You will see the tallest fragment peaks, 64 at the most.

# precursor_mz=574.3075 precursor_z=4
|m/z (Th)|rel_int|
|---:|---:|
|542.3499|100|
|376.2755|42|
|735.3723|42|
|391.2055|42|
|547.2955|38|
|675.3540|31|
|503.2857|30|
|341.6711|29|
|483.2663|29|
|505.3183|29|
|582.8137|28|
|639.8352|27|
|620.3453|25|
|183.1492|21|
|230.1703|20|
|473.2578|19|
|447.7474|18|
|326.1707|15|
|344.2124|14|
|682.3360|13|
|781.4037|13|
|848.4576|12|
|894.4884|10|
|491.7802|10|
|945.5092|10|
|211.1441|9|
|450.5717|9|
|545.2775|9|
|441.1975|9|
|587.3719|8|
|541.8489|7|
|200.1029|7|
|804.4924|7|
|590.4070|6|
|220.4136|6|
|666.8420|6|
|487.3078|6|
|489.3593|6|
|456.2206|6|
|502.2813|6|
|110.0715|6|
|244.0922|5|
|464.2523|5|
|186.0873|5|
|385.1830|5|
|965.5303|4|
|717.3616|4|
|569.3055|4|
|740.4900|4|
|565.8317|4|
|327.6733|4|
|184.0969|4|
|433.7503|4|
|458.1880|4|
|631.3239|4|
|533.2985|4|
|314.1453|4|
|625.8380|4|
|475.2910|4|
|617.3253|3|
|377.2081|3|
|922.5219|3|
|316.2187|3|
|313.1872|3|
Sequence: (+229.16)-EADHVIAQANAPLDDEK(+229.16) - 99%
PTMs: a TMT 6/10/11-plex tag on the N-terminus and a TMT 6/10/11-plex tag on K17 | Molecular formula: C93[13C]8H162N24[15N]2O34 | Calculated mass: 2293.1956 Da | Explained intensity: 69% | Protein's organism: Oceanidesulfovibrio marinus | Stretches of unproven order: E1-D3
Labelled peaks: y1 at 376.2755 | y2 at 505.3183 | y3 at 620.3453 | y4 at 735.3723 | y5 at 848.4576 | y6 at 945.5092 | y6++ at 473.2578 | b3 at 545.2775 | b4 at 682.3360 | b4++ at 341.6711 | b5 at 781.4037 | b5++ at 391.2055 | b6 at 894.4884 | b6++ at 447.7474 | b7 at 965.5303 | b7++ at 483.2663 | b8++ at 547.2955 | b9++ at 582.8137 | b10++ at 639.8352 | b11++ at 675.3540 | y2-H2O at 487.3078 | y4-H2O at 717.3616 | y6-H2O++ at 464.2523 | b10-NH3++ at 631.3239 | b11-NH3++ at 666.8420 | int(PL-CO) at 183.1492 | int(AN) at 186.0873 | int(AQ) at 200.1029 | int(PL) at 211.1441 | int(IAQ) at 313.1872 | int(QAN) at 314.1453 | int(PLD) at 326.1707 | int(AQAN) at 385.1830 | int(PLDD) at 441.1975 | imm. H at 110.0715 | tag ion at 230.1703

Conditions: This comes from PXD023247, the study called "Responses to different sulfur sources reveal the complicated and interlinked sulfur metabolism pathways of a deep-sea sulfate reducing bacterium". Sample organism: Oceanidesulfovibrio marinus. Recorded for this sample: run type: fraction series; strain: CS1; material: cells. Peptides were produced with trypsin as the protease. Acquired on Q Exactive Plus with HCD.